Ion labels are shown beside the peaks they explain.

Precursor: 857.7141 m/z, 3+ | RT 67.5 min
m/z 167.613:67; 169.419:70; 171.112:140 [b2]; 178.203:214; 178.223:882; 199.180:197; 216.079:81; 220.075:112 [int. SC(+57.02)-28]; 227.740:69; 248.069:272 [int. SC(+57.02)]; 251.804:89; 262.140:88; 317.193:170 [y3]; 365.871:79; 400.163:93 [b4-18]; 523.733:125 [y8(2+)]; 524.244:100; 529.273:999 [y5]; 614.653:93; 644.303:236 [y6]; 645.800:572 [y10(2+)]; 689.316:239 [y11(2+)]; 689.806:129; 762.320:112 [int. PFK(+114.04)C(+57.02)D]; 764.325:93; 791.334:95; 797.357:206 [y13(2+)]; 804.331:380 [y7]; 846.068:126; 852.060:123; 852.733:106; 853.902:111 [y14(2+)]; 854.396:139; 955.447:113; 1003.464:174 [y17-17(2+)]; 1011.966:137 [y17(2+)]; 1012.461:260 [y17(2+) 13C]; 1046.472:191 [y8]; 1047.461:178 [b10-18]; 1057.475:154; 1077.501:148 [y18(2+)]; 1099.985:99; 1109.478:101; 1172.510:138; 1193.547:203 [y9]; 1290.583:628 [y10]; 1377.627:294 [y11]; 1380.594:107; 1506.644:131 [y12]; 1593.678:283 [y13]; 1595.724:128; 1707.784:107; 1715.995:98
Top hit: GISC(+57.02)MNTTLSESPFK(+114.04)C(+57.02)DPDAAR [99%]
Formula: C104H167N31O39S3
Error: +0.2 ppm
Bonds covered: 14 of 21
Source protein: Inorganic pyrophosphatase (PPA1, Q15181)
Protein positions: 239-260
Order not fixed by the main ion series: G1-I2, S3-C4, N6-T8, P18-D19, A20-R22

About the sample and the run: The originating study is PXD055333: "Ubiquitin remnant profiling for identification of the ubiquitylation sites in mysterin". Taxon: Homo sapiens. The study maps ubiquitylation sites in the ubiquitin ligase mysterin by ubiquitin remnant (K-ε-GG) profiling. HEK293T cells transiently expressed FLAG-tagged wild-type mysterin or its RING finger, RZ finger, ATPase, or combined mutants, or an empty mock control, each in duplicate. Proteins were subjected to digestion with trypsin. Peptides were fragmented with HCD and the spectra were recorded on Orbitrap Fusion Lumos.